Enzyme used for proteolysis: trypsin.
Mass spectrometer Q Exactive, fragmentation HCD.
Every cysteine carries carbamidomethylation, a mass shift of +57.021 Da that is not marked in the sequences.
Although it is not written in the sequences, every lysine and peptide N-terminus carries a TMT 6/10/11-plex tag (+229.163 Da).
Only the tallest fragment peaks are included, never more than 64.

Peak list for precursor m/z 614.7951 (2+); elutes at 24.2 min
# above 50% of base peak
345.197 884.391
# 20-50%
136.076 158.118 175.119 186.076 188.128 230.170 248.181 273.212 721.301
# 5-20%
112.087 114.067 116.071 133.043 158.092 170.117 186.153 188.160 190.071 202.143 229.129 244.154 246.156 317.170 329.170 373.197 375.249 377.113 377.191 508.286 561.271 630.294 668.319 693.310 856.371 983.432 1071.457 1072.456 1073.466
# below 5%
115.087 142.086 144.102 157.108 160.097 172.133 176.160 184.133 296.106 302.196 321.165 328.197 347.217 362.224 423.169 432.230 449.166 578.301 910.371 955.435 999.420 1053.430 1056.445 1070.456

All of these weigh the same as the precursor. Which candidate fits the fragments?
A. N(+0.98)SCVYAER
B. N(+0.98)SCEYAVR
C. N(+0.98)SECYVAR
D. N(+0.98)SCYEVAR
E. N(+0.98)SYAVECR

Result: C, N(+0.98)SECYVAR.

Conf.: 0.99
Peak assignments: 112.087 imm(R-NH3), 133.043 imm(C(cam)), 136.076 imm(Y), 157.108 y1-H2O, 158.092 y1-NH3, 175.119 y1, 229.129 y2-NH3, 230.170 whole tag, 246.156 y2, 328.197 y3-NH3, 345.197 b1, 377.113 SEC internal, 423.169 CYV internal, 432.230 b2, 508.286 y4, 561.271 b3, 668.319 y5, 693.310 a4, 721.301 b4, 884.391 y7, 955.435 a6, 983.432 b6